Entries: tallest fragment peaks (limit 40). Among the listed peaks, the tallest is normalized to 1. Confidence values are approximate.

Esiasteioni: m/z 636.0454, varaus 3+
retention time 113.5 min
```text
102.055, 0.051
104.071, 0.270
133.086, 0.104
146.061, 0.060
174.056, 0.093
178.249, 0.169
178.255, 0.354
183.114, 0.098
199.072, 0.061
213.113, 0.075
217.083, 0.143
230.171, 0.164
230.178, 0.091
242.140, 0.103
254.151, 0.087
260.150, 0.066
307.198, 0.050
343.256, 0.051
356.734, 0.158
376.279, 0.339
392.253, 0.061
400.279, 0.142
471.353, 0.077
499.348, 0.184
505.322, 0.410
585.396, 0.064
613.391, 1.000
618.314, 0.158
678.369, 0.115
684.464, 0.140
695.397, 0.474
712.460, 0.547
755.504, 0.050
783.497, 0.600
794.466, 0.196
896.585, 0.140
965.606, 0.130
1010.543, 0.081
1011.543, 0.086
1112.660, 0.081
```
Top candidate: [TMT6plex]-LGVNVALSEVW[Trp->Kynurenin]EK[TMT6plex]
Confidence: high
PTMs: a TMT 6/10/11-plex tag on the N-terminus, oxidation to kynurenine on W11 and a TMT 6/10/11-plex tag on K13
Elemental formula: C81[13C]8H146N18[15N]2O25
Precursor mass error: +8.7 ppm
Cleavages seen: 11 of 12
Protein: Formate--tetrahydrofolate ligase 2 (fhs2, Q24ZZ8)
Location: 402-414
Species: Desulfitobacterium hafniense
Interpreted peaks:
```text
102.055, 0.051 = Imm-E
104.071, 0.270 = n/a
133.086, 0.104 = n/a
146.061, 0.060 = n/a
174.056, 0.093 = n/a
178.249, 0.169 = n/a
178.255, 0.354 = n/a
183.114, 0.098 = n/a
199.072, 0.061 = SE-H2O internal
213.113, 0.075 = n/a
217.083, 0.143 = SE internal
230.171, 0.164 = cleaved tag
230.178, 0.091 = n/a
242.140, 0.103 = n/a
254.151, 0.087 = n/a
260.150, 0.066 = n/a
307.198, 0.050 = n/a
343.256, 0.051 = b1
356.734, 0.158 = n/a
376.279, 0.339 = y1
392.253, 0.061 = n/a
400.279, 0.142 = b2
471.353, 0.077 = a3
499.348, 0.184 = b3
505.322, 0.410 = y2
585.396, 0.064 = a4
613.391, 1.000 = b4
618.314, 0.158 = n/a
678.369, 0.115 = y3-NH3
684.464, 0.140 = a5
695.397, 0.474 = y3
712.460, 0.547 = b5
755.504, 0.050 = a6
783.497, 0.600 = b6
794.466, 0.196 = y4
896.585, 0.140 = b7
965.606, 0.130 = b8-H2O
1010.543, 0.081 = y6
1011.543, 0.086 = y6 isotope
1112.660, 0.081 = b9
```

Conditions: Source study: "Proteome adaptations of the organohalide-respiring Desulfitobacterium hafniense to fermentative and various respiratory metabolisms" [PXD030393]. The sample was prepared from Desulfitobacterium hafniense DCB-2. Experimental condition: strain: DCB-2; material: cells; extract: OFF-Gel peptide fraction; fraction: 03. Protein cleavage by trypsin. The measurements used Orbitrap Fusion Lumos as the mass spectrometer and HCD for fragmentation.